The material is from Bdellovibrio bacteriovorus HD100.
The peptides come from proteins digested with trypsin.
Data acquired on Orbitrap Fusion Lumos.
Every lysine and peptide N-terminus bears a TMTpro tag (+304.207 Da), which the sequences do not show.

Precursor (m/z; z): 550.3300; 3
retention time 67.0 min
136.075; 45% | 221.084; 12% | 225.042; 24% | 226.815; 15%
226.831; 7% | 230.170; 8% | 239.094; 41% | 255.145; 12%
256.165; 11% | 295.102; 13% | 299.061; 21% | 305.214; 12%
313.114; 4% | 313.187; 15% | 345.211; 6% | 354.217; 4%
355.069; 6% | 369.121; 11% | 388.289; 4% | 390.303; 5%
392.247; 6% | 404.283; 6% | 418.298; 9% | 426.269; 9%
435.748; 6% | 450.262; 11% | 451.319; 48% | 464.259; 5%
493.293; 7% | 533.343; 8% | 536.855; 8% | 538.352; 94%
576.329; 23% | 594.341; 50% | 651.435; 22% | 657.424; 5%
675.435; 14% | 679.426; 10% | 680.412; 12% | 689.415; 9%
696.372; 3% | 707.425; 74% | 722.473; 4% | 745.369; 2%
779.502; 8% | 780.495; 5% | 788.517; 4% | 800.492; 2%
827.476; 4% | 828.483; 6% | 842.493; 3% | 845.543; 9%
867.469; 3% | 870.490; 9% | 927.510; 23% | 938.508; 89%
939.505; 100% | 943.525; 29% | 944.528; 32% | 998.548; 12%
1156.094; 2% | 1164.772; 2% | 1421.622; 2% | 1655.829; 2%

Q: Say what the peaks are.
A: 451.319 -> y1, 538.352 -> y2, 651.435 -> y3, 722.473 -> y4, 392.247 -> b1, 493.293 -> b2, 594.341 -> b3, 707.425 -> b4, 870.490 -> b5, 927.510 -> b6, 998.548 -> b7, 576.329 -> b3-H2O, 689.415 -> b4-H2O, 679.426 -> a4, 842.493 -> a5, 136.075 -> Imm-Y, 305.214 -> intact tag

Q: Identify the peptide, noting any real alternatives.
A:
* STTLYGALSK, high

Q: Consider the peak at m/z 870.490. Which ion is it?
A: The peak at m/z 870.490 is the ion b5, which here means the first 5 residues (STTLY), charge 1+.

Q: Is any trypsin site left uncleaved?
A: No site was missed.

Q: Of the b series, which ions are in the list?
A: b1, b2, b3, b4, b5, b6 and b7.

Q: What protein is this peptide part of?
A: protein-secreting ATPase (Bd1596, Q6MMN0), residues 328 to 337.